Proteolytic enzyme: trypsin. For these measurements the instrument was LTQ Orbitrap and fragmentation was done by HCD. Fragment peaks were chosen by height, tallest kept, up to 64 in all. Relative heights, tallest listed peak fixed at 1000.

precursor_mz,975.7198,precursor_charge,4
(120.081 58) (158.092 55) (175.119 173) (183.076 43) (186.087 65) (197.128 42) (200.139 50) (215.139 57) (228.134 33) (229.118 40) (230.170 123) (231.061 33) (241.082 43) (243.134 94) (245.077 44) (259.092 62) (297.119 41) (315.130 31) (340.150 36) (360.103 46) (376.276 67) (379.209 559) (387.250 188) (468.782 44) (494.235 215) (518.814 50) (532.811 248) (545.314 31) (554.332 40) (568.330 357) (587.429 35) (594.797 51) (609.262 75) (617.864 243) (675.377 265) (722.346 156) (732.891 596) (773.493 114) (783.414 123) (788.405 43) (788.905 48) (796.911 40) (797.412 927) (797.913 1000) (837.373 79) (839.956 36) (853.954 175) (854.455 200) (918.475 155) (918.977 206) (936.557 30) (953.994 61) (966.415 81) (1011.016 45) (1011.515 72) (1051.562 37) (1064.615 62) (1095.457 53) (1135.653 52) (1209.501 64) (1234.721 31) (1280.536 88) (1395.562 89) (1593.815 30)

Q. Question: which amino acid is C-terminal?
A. It is arginine (R).

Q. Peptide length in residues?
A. Length: 30 residues.

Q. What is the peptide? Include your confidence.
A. [TMT6plex]-K[TMT6plex]ADYQAVDDEIEANIEEIDANEEDIDDGFR
Confidence in the match: fairly high

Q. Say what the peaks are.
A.
  120.081 imm(F)
  158.092 y1-NH3
  175.119 y1
  186.087 int(AN)
  200.139 int(NI-CO)
  215.139 int(EI-CO)
  228.134 int(NI)
  229.118 int(ID)
  230.170 intact tag
  231.061 int(DD)
  241.082 int(EE-H2O)
  243.134 int(EI)
  245.077 int(DE)
  259.092 int(EE)
  297.119 int(EAN-H2O)
  315.130 int(EAN)
  360.103 int(DDE)
  379.209 y3
  387.250 b3++
  468.782 b4++
  494.235 y4
  532.811 b5++
  568.330 b6++
  587.429 b1
  609.262 y5
  617.864 b7++
  675.377 b8++
  722.346 y6
  732.891 b9++
  773.493 b3
  788.405 b10-H2O++
  788.905 b10-NH3++
  797.412 b10++
  797.913 b10++ 13C
  837.373 y7
  853.954 b11++
  854.455 b11++ 13C
  918.475 b12++
  918.977 b12++ 13C
  936.557 b4
  953.994 b13++
  966.415 y8
  1011.016 b14++
  1011.515 b14++ 13C
  1064.615 b5
  1095.457 y9
  1135.653 b6
  1209.501 y10
  1234.721 b7
  1280.536 y11
  1395.562 y12
  1593.815 b10

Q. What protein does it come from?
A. Calpain-2 catalytic subunit (Capn2, O08529, Mus musculus), residues 506 to 535 (shared; other genes: 1).